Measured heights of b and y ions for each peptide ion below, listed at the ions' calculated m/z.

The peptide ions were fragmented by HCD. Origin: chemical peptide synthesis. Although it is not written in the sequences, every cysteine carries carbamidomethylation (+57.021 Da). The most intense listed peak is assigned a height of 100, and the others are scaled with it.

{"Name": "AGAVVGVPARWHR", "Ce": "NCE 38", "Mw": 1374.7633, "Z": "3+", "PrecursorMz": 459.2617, "msms": [[129.066,31.0,"b2"],[175.119,69.0,"y1"],[200.103,49.0,"b3"],[299.171,11.0,"b4"],[312.178,5.0,"y2"],[411.728,30.0,"y6^2"],[461.262,6.0,"y7^2"],[489.773,78.0,"y8^2"],[498.257,7.0,"y3"],[539.307,100.0,"y9^2"],[588.841,26.0,"y10^2"],[624.360,11.0,"y11^2"],[652.870,14.0,"y12^2"],[654.358,2.0,"y4"],[822.448,15.0,"y6"],[921.517,3.0,"y7"],[978.538,4.0,"y8"]]}

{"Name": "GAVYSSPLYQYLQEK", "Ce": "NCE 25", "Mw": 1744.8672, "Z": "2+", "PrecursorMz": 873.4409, "msms": [[129.066,1.0,"b2"],[147.113,4.0,"y1"],[228.134,44.0,"b3"],[276.155,7.0,"y2"],[391.198,9.0,"b4"],[404.214,9.0,"y3"],[478.230,9.0,"b5"],[517.298,10.0,"y4"],[565.262,12.0,"b6"],[591.314,18.0,"y9^2"],[634.830,7.0,"y10^2"],[662.314,1.0,"b7"],[680.361,11.0,"y5"],[759.877,9.0,"y12^2"],[775.398,2.0,"b8"],[808.420,12.0,"y6"],[809.412,5.0,"y13^2"],[938.462,3.0,"b9"],[971.483,14.0,"y7"],[1084.567,4.0,"y8"],[1181.620,100.0,"y9"],[1229.584,1.0,"b11"],[1268.652,41.0,"y10"],[1342.668,1.0,"b12"],[1355.684,47.0,"y11"],[1518.747,17.0,"y12"]]}

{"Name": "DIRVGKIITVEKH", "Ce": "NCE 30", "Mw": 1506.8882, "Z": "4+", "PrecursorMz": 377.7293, "msms": [[142.589,2.0,"y2^2"],[156.077,100.0,"y1"],[193.113,3.0,"b3^2"],[229.118,4.0,"b2"],[256.645,4.0,"y4^2"],[280.504,2.0,"y7^3"],[284.172,16.0,"y2"],[307.169,6.0,"y5^2"],[335.206,2.0,"b6^2"],[363.711,11.0,"y6^2"],[385.219,24.0,"b3"],[391.748,17.0,"b7^2"],[413.214,36.0,"y3"],[420.253,7.0,"y7^2"],[427.266,8.0,"y11^3"],[448.290,14.0,"b8^2"],[464.961,2.0,"y12^3"],[484.288,4.0,"b4"],[498.814,6.0,"b9^2"],[512.283,20.0,"y4"],[512.811,2.0,"y9^2"],[541.309,9.0,"b5"],[613.330,25.0,"y5"],[669.404,20.0,"b6"],[726.414,7.0,"y6"],[782.488,11.0,"b7"]]}

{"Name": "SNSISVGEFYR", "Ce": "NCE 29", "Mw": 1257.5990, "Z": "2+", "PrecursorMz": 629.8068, "msms": [[175.119,4.0,"y1"],[202.082,28.0,"b2"],[289.114,26.0,"b3"],[338.182,4.0,"y2"],[402.198,2.0,"b4"],[485.251,8.0,"y3"],[489.230,2.0,"b5"],[614.293,5.0,"y4"],[671.315,50.0,"y5"],[770.383,22.0,"y6"],[857.415,100.0,"y7"],[970.499,18.0,"y8"],[1057.531,22.0,"y9"]]}

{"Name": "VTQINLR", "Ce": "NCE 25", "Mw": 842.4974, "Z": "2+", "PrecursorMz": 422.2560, "msms": [[175.119,7.0,"y1"],[201.123,38.0,"b2"],[288.203,5.0,"y2"],[322.198,12.0,"y5^2"],[329.182,5.0,"b3"],[372.722,27.0,"y6^2"],[402.246,31.0,"y3"],[515.330,66.0,"y4"],[643.389,100.0,"y5"],[744.436,38.0,"y6"]]}

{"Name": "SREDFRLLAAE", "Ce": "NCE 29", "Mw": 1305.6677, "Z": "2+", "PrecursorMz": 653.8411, "msms": [[148.060,19.0,"y1"],[219.098,21.0,"y2"],[244.140,6.0,"b2"],[290.135,4.0,"y3"],[373.183,4.0,"b3"],[396.193,15.0,"b6^2"],[452.735,7.0,"b7^2"],[488.210,100.0,"b4"],[509.277,12.0,"b8^2"],[544.796,21.0,"b9^2"],[580.315,39.0,"b10^2"],[610.325,4.0,"y10^2"],[635.278,4.0,"b5"],[672.404,5.0,"y6"],[791.379,3.0,"b6"],[819.472,92.0,"y7"],[934.499,7.0,"y8"],[1063.542,16.0,"y9"]]}

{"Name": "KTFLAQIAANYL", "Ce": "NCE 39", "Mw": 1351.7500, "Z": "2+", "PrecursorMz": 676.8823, "msms": [[132.102,31.0,"y1"],[230.150,10.0,"b2"],[295.165,82.0,"y2"],[345.203,17.0,"b6^2"],[377.218,9.0,"b3"],[401.745,7.0,"b7^2"],[409.208,2.0,"y3"],[437.263,5.0,"b8^2"],[490.302,23.0,"b4"],[561.340,45.0,"b5"],[611.335,2.0,"b11^2"],[689.398,100.0,"b6"],[802.482,59.0,"b7"],[873.519,31.0,"b8"],[944.556,23.0,"b9"],[1058.599,18.0,"b10"]]}

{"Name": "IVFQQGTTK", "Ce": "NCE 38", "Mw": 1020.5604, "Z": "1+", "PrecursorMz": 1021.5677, "msms": [[147.113,22.0,"y1"],[213.160,100.0,"b2"],[248.160,40.0,"y2"],[349.208,21.0,"y3"],[360.228,21.0,"b3"],[406.230,43.0,"y4"],[488.287,12.0,"b4"],[534.288,23.0,"y5"],[662.347,9.0,"y6"],[809.415,12.0,"y7"]]}